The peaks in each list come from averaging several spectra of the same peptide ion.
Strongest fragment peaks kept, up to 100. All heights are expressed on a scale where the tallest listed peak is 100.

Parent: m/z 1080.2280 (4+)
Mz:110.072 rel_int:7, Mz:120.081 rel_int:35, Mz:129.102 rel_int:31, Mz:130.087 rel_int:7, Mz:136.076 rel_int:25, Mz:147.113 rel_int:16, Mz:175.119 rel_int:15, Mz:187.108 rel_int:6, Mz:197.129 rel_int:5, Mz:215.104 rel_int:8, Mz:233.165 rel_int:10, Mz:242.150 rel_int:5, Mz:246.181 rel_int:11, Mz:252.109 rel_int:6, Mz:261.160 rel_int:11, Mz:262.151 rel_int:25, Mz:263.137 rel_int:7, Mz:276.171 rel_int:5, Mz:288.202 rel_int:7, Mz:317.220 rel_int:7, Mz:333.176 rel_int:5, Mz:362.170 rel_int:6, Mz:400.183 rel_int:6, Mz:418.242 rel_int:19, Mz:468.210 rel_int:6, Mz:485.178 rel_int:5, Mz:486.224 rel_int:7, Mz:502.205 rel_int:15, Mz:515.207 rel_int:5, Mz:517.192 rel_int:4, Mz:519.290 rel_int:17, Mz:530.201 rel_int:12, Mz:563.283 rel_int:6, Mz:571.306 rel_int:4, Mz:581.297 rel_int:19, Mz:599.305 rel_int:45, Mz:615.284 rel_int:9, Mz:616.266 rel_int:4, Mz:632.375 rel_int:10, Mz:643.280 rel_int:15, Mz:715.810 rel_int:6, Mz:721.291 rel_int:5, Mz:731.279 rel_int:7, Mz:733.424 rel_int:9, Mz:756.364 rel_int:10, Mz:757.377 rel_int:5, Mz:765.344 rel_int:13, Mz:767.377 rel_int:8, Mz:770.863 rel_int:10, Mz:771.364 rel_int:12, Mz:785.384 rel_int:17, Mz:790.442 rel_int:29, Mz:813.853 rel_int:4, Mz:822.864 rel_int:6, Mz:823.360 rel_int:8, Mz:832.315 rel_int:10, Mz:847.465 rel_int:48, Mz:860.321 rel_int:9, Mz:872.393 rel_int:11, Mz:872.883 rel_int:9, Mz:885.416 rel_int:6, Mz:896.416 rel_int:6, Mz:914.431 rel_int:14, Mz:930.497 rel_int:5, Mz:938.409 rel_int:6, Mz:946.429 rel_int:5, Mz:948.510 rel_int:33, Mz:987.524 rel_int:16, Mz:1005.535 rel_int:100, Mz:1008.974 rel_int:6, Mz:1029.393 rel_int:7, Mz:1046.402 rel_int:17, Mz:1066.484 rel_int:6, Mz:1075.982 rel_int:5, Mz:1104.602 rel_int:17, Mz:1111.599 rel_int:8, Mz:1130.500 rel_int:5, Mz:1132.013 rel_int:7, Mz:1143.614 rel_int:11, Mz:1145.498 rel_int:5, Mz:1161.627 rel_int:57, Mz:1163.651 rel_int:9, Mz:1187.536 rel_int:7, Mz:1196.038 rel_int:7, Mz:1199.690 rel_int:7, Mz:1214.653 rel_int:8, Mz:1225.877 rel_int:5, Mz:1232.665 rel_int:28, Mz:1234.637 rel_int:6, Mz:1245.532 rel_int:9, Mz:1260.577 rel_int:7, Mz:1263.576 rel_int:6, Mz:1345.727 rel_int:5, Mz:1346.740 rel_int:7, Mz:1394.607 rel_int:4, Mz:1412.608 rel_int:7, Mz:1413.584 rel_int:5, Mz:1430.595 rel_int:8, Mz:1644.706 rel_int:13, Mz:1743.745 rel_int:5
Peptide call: YDNHLLEDYTEEEFKQ(deam)MDTFIDHDRDMTFSYAAVK
Confidence: probable
Next best: none
PTMs: deamidation on Q16
Molecular formula: C191H273N45O66S2
Calculated mass: 4316.8831 Da
Share of listed intensity explained: 24%
Backbone bonds with an ion: 12 of 34
Source protein: Ribonucleoside-diphosphate reductase 1 subunit alpha (nrdA, P00452)
Species: Escherichia coli
Marked peaks: 110.072 imm H | 120.081 imm F | 129.102 y1-H2O | 130.087 y1-NH3 | 136.076 imm Y | 147.113 y1 | 246.181 y2 | 317.220 y3 | 502.205 a4 | 530.201 b4 | 615.284 a5 | 643.280 b5 | 756.364 b6 | 757.377 b6 iso1 | 770.863 y13++ | 771.364 y13++ iso1 | 885.416 b7 | 1008.974 y17++ | 1066.484 y18++ | 1075.982 p-NH3++++ | 1132.013 y19++ | 1145.498 b9-H2O | 1187.536 y20-H2O++ | 1225.877 y30+++ | 1260.577 y21++ | 1263.576 y31+++

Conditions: The sample under study is from Escherichia coli. Fragmentation was done with HCD.